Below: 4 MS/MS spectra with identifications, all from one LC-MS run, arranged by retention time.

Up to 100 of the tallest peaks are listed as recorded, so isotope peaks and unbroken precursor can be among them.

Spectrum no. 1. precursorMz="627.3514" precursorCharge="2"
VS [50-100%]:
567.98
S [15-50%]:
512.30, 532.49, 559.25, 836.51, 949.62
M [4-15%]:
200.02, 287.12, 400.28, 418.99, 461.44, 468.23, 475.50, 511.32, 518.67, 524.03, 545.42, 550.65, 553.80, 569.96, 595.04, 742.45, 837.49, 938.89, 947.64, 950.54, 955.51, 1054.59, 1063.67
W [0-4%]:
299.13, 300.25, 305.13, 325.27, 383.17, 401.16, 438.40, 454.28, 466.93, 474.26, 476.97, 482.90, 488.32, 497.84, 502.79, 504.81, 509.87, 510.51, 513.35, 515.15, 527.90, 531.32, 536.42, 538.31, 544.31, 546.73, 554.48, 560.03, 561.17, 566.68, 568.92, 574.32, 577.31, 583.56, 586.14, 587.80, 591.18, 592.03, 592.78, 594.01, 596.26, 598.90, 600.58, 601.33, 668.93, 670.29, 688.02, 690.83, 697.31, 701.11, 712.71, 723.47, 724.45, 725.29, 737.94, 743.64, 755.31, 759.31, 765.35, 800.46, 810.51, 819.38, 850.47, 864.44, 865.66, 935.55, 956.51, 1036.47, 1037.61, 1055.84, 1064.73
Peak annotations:
ion	m/z
y3	305.13
y7	742.45
y9	955.51
y10	1054.59
b2	200.02
b3	299.13
b5	512.30
b7	723.47
b8	836.51
b9	949.62
b9^2	475.50
b10	1063.67
b10^2	532.49
b11^2	567.98
y3-H2O	287.12
y4-H2O	400.28
y10-NH3	1037.61
y7+i	743.64
b8+i	837.49
b9+i	950.54
y9+i	956.51
b10+i	1064.73
Suggested sequence: AQVGRPNILNAT
Match confidence: firm, 99%
Chemical formula: C53H92N18O17
Mass error: -0.4 ppm
Observed mass: 1252.688 Da

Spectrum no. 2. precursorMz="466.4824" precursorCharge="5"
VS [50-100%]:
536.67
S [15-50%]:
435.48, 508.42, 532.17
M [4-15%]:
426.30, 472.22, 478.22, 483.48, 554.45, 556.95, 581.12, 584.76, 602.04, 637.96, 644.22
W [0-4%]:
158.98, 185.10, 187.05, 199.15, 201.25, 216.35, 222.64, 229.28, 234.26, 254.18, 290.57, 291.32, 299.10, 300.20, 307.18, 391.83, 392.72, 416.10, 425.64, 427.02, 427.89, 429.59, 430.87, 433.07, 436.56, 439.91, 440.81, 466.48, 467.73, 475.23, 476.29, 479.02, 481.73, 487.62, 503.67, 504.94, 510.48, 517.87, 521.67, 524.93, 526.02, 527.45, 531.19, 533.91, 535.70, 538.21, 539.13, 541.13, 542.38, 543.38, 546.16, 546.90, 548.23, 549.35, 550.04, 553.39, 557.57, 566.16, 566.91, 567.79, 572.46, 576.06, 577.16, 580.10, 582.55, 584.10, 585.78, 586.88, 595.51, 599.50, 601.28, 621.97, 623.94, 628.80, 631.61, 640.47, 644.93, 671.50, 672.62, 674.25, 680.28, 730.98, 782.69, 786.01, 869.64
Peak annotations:
ion	m/z
y5	572.46
y6	671.50
y8^2	435.48
b2	187.05
y4-H2O	426.30
y5-H2O	554.45
a2	158.98
y6+i	672.62
Suggested sequence: DALVKYMRKQLLPTVKPISK
Match confidence: firm, 99%
Chemical formula: C107H186N28O27S
Mass error: -0.3 ppm
Observed mass: 2327.376 Da

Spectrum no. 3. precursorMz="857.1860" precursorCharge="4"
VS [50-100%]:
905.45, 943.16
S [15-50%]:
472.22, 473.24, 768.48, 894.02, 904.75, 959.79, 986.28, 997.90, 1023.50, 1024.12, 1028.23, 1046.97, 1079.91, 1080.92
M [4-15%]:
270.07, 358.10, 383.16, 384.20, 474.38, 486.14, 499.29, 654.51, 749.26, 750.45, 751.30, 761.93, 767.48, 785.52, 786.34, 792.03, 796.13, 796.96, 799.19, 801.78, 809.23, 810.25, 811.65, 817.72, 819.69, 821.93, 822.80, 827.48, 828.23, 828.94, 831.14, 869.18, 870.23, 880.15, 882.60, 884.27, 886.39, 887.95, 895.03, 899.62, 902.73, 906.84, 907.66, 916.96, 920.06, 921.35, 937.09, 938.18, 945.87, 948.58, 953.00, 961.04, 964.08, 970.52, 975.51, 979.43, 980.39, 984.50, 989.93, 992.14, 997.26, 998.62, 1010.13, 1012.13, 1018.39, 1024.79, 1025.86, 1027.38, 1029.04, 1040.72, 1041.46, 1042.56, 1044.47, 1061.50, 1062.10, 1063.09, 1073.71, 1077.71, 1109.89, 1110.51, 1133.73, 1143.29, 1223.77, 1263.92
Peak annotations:
ion	m/z
y9	970.52
y14^2	792.03
y19^2	1077.71
b3	358.10
b4	472.22
b10	1143.29
y4-H2O	499.29
b18-H2O^2	1041.46
b17^2 or a9	986.28
Suggested sequence: DELNELGENEEEVLTEQKQLDPTLAAKKEL
Match confidence: good, 90%
Chemical formula: C146H241N37O57
Mass error: +1.5 ppm
Observed mass: 3424.715 Da

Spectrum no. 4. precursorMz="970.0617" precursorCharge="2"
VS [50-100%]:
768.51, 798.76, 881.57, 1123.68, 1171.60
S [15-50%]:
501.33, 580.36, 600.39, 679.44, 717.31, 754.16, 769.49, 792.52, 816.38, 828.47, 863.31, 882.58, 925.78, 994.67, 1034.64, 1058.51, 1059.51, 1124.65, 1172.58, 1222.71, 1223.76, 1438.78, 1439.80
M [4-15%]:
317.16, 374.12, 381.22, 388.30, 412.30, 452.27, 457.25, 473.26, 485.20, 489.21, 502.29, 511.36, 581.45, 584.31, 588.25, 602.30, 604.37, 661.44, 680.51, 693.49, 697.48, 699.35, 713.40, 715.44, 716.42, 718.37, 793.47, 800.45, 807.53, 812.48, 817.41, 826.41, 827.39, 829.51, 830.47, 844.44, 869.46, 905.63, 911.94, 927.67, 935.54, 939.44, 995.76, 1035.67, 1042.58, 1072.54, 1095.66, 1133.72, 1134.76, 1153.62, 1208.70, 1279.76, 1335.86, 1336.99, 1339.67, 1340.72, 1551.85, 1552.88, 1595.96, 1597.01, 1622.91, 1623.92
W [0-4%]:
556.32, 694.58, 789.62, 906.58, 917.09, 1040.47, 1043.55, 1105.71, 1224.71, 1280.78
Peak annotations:
ion	m/z
y3	317.16
y4	388.30
y5	501.33
y6	600.39
y8	768.51
y9	881.57
y10	994.67
y11	1123.68
y12	1222.71
y13	1335.86
y15	1595.96
y15^2	798.76
b5	604.37
b6	717.31
b7	816.38
b9	1058.51
b10	1171.60
b12	1339.67
b13	1438.78
b14	1551.85
b15	1622.91
b17^2	925.78
y11-H2O	1105.71
b6-H2O	699.35
b9-H2O	1040.47
b10-H2O	1153.62
y5+i	502.29
b6+i	718.37
y8+i	769.49
b7+i	817.41
y9+i	882.58
y10+i	995.76
b9+i	1059.51
y11+i	1124.65
b10+i	1172.58
y12+i	1223.76
y13+i	1336.99
b12+i	1340.72
b13+i	1439.80
b14+i	1552.88
y15+i	1597.01
b15+i	1623.92
Suggested sequence: DVEPYLVELLPAVIAKVA
Match confidence: firm, 99%
Chemical formula: C92H151N19O26
Mass error: +0.6 ppm
Observed mass: 1938.109 Da

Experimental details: The sample under study is from Schizosaccharomyces pombe OY26. Experimental condition: strain: oy26; material: whole cell lysate; extract: in-gel digest with AspN. Proteins were subjected to digestion with Asp-N. Tandem mass spectra were obtained on LTQ Orbitrap Elite by means of CID fragmentation. Fragment m/z values are accurate only to about 0.5.